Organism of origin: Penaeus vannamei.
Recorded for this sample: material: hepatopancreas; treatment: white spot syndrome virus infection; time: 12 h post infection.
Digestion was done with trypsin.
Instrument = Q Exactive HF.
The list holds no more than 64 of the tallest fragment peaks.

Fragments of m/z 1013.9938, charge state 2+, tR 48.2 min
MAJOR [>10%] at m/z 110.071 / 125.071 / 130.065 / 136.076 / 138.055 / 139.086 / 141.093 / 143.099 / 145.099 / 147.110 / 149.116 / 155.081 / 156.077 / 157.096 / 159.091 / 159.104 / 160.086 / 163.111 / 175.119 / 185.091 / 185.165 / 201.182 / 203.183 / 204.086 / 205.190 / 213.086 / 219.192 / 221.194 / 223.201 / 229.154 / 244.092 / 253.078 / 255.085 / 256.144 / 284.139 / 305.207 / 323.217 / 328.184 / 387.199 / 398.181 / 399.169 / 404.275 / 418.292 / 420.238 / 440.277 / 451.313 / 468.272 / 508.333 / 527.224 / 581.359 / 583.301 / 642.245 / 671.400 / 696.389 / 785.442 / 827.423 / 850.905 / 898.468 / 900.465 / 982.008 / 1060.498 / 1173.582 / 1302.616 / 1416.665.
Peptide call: VLDPWNELC(cam)DNYGK(itraq8)
Certainty: confident
PTMs: carbamidomethylation on C9 and an iTRAQ 8-plex tag on K14 | Mass error: -2.1 ppm | Intensity explained: 28% | Backbone bonds with an ion: 10 of 13 | Measured neutral mass: 2025.973 Da | Order not shown by the fragments: V1-D3, P4-W5
What each peak is: 451.31: y1+ | 508.33: y2+ | 159.09: W immonium | 136.08: Y immonium | 1060.50: y6+ | 398.18: internal PWN | 527.22: internal PWNE | 785.44: y4+ | 900.47: y5+ | 1173.58: y7+ | 671.40: y3+ | 185.17: a2+ | 1416.67: y9+ | 328.18: b3+ | 1302.62: y8+